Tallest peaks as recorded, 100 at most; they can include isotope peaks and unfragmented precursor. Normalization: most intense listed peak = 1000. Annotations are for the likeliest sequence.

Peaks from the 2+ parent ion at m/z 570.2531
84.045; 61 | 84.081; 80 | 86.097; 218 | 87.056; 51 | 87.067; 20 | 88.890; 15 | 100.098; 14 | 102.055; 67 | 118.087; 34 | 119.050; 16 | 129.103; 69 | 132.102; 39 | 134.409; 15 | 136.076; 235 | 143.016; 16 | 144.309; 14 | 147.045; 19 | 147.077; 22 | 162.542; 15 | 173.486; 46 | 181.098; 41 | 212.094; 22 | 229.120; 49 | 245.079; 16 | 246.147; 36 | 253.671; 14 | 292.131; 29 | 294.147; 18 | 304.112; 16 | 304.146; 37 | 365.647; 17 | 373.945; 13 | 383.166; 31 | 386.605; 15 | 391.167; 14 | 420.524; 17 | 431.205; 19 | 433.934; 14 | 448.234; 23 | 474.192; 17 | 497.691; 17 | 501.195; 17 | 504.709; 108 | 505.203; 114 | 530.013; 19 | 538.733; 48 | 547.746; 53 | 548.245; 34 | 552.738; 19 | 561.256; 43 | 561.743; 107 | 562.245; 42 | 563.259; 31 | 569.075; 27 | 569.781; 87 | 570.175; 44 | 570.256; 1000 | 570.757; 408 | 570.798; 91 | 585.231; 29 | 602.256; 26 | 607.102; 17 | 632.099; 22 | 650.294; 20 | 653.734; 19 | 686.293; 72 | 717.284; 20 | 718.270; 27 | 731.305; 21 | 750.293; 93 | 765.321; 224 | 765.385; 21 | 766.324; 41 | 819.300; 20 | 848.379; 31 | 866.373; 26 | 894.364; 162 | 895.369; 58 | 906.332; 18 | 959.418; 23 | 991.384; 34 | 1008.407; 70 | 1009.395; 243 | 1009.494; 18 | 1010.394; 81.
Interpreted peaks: immonium E-H2O 84.045 | immonium L/I 86.097 | immonium N 87.056 | immonium E 102.055 | y1 132.102 | immonium Y 136.076 | y2-NH3 229.120 | int. DE 245.079 | y2 246.147 | b2 292.131 | b6^2+ 383.166 | b3-NH3 431.205 | b3 448.234 | b8^2+ 504.709 | parent-H2O^2+ 561.256 | parent-NH3^2+ 561.743 | parent-NH3^2+ isotope 562.245 | b4 563.259 | parent^2+ 570.256 | parent^2+ isotope 570.757 | b5 650.294 | b6 765.321 | b6 isotope 766.324 | y7 848.379 | a7 866.373 | b7 894.364 | b7 isotope 895.369 | y8-NH3 959.418 | b8-NH3 991.384 | b8 1008.407
Proposed peptides: {"YQRDSDENL": "99%"}
Modifications: none
Theoretical neutral mass: 1138.4891 Da
Precursor error: +2.3 ppm
Intensity explained: 63%
Backbone bonds with an ion: 7 of 8
From protein: Cell division cycle-associated protein 2 (CDCA2, Q69YH5)
Position in protein: 206-214
Protein's organism: Homo sapiens
Precursor neutral mass: 1138.492 Da

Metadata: The biological source of the sample is Homo sapiens. Proteolytic digestion was not part of the sample preparation. Instrument = Orbitrap Fusion; fragmentation = HCD.